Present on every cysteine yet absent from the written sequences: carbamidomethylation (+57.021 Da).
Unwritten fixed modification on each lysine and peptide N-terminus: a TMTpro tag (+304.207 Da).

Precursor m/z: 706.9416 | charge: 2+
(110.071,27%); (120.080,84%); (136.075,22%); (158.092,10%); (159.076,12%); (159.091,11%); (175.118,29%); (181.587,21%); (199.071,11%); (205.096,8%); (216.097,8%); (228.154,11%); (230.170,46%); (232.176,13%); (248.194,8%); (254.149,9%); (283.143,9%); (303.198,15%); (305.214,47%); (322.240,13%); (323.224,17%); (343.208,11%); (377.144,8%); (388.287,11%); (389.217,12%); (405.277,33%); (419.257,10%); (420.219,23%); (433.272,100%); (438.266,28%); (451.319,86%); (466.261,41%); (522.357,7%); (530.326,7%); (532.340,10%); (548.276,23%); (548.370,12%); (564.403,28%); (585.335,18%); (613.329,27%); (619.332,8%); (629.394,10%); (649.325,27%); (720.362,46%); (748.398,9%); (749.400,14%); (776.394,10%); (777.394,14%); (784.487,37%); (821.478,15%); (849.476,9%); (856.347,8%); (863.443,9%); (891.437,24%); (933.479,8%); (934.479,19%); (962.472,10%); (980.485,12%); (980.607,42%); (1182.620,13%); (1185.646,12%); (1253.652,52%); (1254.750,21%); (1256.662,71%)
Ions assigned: 136.075 (Imm-Y) | 254.149 (int. PVG) | 305.214 (intact tag) | 405.277 (a1+) | 433.272 (b1+) | 451.319 (y1+) | 530.326 (b2+) | 564.403 (y2+) | 629.394 (b3+) | 784.487 (y4+) | 821.478 (a5+) | 849.476 (b5+) | 980.607 (y6+)
Assignment: QPVGYLK - 98%
Mods: only the fixed ones
Molecular formula: C54[13C]14H111N11[15N]4O16
Theoretical neutral mass: 1411.8684 Da
Mass error: +0.2 ppm
Bond coverage: 5 of 6
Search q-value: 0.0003
Protein match: General transcription factor IIF subunit 2 (Gtf2f2, Q8R0A0)
Precursor neutral mass: 1411.869 Da
Stretches of unproven order: G4-Y5

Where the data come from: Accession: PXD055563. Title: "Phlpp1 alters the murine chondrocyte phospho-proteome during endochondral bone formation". The sample analysed here came from Mus musculus. Recorded for this sample: material: chondrocytes; extract: total protein (unenriched); fraction: 02. The sample was digested using trypsin. The mass spectrometer was Orbitrap Fusion Lumos.